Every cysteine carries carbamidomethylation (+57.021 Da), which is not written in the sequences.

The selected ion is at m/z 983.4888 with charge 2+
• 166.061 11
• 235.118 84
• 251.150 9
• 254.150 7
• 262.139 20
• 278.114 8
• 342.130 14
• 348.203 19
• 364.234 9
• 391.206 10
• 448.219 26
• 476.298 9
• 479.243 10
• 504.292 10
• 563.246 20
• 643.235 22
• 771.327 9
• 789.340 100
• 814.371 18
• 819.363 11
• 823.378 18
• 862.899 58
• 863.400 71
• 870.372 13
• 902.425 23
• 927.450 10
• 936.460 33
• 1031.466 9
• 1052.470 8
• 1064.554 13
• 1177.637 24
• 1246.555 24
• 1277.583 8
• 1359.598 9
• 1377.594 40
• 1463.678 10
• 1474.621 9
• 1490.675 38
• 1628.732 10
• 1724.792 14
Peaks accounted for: 789.340 -> y_6, 235.118 -> internal-PH, 863.400 -> y_14 2+ 13C, 862.899 -> y_14 2+, 1377.594 -> y_11, 1490.675 -> y_12, 448.219 -> y_3, 1246.555 -> y_10, 1177.637 -> b_10, 902.425 -> y_7, 643.235 -> internal-PEDWD, 262.139 -> y_2, 563.246 -> y_4, 348.203 -> internal-PHL, 814.371 -> y_13 2+, 1724.792 -> y_14, 342.130 -> internal-PED, 1064.554 -> b_9, 479.243 -> internal-PHLM, 251.150 -> internal-HL, 1359.598 -> y_11-H2O, 476.298 -> b_4, 771.327 -> y_6-H2O, 1031.466 -> y_8
Match: IKPHLMSQELPEDWDK, high, 99%
Modified residues: none
Theoretical neutral mass: 1964.9666 Da
Precursor mass error: -1.8 ppm
Matched intensity: 79%
Bond coverage: 11 of 15
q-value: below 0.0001
Protein: Protein disulfide-isomerase (P4HB, P07237)
Position in protein: 351-366
Precursor neutral mass: 1964.963 Da

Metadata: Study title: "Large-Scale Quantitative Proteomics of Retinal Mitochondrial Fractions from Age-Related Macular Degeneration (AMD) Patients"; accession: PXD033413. The sample originates from Homo sapiens. Sample conditions: material: retinal pigment epithelium, organelle-enriched fraction; clinical group: early AMD (Minnesota Grading System stage 2). Protein cleavage by trypsin. Recorded on Orbitrap Fusion Lumos.